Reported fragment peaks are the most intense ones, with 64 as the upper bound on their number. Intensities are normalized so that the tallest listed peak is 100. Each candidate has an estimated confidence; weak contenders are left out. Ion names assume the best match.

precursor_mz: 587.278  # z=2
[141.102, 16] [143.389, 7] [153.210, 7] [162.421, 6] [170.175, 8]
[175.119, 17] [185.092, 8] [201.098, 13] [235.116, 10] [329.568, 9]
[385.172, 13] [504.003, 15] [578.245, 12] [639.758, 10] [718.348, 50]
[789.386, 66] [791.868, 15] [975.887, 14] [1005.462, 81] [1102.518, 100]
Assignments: 175.119: y1+ +R, 718.348: y6+, 789.386: y7+ +A, 1005.462: y9+ +SE, 1102.518: y10+ +P, 385.172: b4+, 141.102: a2+, 185.092: internal-PS
Possible sequences: {"APSEASAQEQR": 0.99}
Molecular formula: C46H76N16O20
Explained intensity: 73%
Bonds covered: 5 of 10
Protein: rRNA methyltransferase 3, mitochondrial (MRM3, Q9HC36)
Organism: Homo sapiens

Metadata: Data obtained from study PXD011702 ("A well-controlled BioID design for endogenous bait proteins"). The biological material was derived from Homo sapiens. Experimental condition: strain: HCT116; material: cells; treatment: doxorubicin and biotin; dose: doxorubicin 1 µM; biotin 50 µM; time: 24 h; medium: McCoy's 5A with dialyzed FBS; extract: streptavidin enrichment of biotinylated proteins. Proteins were proteolysed with trypsin. The peptides were measured on Q Exactive. Fragment m/z values are singly charged equivalents where a charge could be assigned, and as recorded otherwise.